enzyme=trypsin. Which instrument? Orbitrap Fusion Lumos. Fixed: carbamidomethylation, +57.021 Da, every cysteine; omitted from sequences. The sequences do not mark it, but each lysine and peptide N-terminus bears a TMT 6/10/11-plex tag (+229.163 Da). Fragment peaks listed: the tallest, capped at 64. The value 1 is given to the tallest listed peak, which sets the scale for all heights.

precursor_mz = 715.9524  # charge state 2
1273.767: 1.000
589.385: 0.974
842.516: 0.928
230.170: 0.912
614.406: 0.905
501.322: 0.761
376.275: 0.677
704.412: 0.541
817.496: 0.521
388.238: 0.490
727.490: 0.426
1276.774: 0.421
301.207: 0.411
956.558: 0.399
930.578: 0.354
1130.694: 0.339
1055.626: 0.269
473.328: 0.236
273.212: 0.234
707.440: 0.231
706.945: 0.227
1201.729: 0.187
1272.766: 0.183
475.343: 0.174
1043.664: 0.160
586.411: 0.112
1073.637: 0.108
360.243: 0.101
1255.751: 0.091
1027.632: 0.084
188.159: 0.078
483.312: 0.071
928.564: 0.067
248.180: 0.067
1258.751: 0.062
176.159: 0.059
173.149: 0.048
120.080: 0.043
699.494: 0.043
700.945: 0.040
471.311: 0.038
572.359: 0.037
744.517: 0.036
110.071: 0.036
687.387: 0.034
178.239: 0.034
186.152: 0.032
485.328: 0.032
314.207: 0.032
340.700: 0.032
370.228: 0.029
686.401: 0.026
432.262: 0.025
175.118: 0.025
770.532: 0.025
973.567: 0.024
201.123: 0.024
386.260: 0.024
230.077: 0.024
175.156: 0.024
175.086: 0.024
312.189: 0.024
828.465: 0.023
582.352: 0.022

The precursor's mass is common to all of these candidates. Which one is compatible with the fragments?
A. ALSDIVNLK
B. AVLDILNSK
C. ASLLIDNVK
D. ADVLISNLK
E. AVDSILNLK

ASLLIDNVK (C). Matched b and y ions: 6 for A, 4 for B, 16 for C, 4 for D and 4 for E.

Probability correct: 0.99
Identified fragments:
  201.12 int SL
  230.08 int DN
  230.17 whole tag
  273.21 a1
  301.21 b1
  314.21 int SLL
  360.24 a2
  370.23 b2-H2O
  376.28 y1
  388.24 b2
  473.33 a3
  475.34 y2
  483.31 b3-H2O
  501.32 b3
  572.36 y3-NH3
  586.41 a4
  589.39 y3
  614.41 b4
  686.40 y4-H2O
  687.39 y4-NH3
  699.49 a5
  704.41 y4
  706.95 parent-H2O++
  707.44 parent-NH3++
  727.49 b5
  817.50 y5
  842.52 b6
  928.56 a7
  930.58 y6
  956.56 b7
  1027.63 a8
  1043.66 y7
  1055.63 b8
  1130.69 y8